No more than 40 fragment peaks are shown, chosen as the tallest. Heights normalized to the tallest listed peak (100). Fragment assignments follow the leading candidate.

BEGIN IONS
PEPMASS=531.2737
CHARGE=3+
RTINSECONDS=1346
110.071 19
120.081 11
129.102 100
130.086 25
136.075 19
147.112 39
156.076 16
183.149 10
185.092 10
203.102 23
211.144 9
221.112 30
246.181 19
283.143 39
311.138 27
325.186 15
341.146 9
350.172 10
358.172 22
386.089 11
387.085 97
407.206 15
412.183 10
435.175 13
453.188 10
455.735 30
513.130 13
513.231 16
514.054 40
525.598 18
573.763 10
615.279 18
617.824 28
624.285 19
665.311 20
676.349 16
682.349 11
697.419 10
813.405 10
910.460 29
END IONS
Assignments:
  147.112 y1
  246.181 y2
  676.349 y6
  813.405 y7
  407.206 y7^2+
  910.460 y8
  455.735 y8^2+
  617.824 y11^2+
  358.172 b3
  682.349 b6
  573.763 b10^2+
  624.285 b11^2+
  129.102 y1-18
  130.086 y1-17
  341.146 b3-17
  615.279 b11-18^2+
  665.311 b12-17^2+
  525.598 prec-17^3+
  325.186 int(PLN)
  110.071 imm. H
Match: KNDPLNPHDDTVVK
Assignment confidence: confident
Competing matches: none found
Monoisotopic mass: 1590.8002 Da; Bonds covered: 8 of 13; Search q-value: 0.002; Protein match: DNA-directed RNA polymerase II subunit RPB1-like (LOC103520562, A0A1S3DKT0); Location: 34-47; Order not shown by the fragments: K1-D3, P4-N6

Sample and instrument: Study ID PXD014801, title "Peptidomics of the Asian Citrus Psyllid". organism=Diaphorina citri. Protease digestion: not performed. Recorded on Orbitrap Fusion Lumos.